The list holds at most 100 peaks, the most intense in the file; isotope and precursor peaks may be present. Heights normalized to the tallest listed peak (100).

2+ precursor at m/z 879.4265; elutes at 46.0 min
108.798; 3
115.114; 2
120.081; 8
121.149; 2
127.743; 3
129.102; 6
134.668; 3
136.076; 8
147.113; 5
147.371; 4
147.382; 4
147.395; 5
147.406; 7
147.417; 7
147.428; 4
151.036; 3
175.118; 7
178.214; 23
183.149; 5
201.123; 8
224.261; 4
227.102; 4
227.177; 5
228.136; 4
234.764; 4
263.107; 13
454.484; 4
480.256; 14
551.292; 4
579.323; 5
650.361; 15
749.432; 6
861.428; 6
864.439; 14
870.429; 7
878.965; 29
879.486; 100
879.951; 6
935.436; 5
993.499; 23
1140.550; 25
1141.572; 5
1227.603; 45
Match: SGEGSLSFEDVAVGFTR, probability 90%
Modifications: none | Formula: C76H116N20O28 | Precursor mass error: +6.6 ppm | Explained intensity: 40% | Bond coverage: 9 of 16 | Residues whose order the peaks leave open: S1-L6, G14-T16
Annotation: 120.081 = immonium F | 175.118 = y1 | 201.123 = int. SL | 228.136 = int. AVG | 480.256 = y4 | 579.323 = y5 | 650.361 = y6 | 749.432 = y7 | 864.439 = y8 | 870.429 = prec-H2O^2 | 993.499 = y9 | 1140.550 = y10 | 1141.572 = y10 M+1 | 1227.603 = y11

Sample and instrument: Conditions of this sample: run type: standard; material: synthetic tryptic peptide pool. Spectra were recorded on Orbitrap Fusion ETD using HCD fragmentation. The peptides are synthetic standards.